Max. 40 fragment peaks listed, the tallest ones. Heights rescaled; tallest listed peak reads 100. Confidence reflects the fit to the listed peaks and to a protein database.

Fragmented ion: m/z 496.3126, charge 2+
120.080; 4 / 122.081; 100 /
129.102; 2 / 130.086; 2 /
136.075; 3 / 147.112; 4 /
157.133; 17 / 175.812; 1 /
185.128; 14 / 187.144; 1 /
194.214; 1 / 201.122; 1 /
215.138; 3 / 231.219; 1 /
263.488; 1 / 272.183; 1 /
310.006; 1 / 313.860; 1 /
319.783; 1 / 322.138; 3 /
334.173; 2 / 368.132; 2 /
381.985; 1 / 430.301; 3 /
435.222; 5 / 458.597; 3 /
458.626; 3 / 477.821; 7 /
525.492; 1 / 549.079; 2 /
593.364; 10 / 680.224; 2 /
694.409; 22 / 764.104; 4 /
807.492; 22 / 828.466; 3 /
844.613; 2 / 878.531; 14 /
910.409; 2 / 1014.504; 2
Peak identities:
- 147.11: y1
- 430.30: y4
- 593.36: y5
- 694.41: y6
- 807.49: y7
- 878.53: y8
- 185.13: b2
- 129.10: y1-H2O
- 130.09: y1-NH3
- 157.13: a2
- 187.14: int IT-CO
- 215.14: int IT
- 322.14: int TYG
- 334.17: int YGL
- 435.22: int ITYG
- 136.08: imm(Y)
Proposed sequence: LAITYGLIK
Posterior probability: 50%
Not ruled out: LALTYGLIK (confidence 50%)

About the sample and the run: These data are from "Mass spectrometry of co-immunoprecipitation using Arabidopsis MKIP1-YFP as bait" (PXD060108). The sample was taken from Arabidopsis thaliana. Co-immunoprecipitation with anti-YFP beads coupled to shotgun proteomics was used to identify proteins bound to the plastid protein MKIP1 in Arabidopsis lines expressing MKIP1-YFP, with untransformed wild-type (Col-0) plants as controls. Three independent experiments with multiple replicate plants were analysed separately. Sample conditions: strain: Col-0; extract: anti-YFP co-immunoprecipitate. Digest: trypsin. The mass spectrometer was Q Exactive. Charge deconvolution was applied to those fragments whose charge was readable.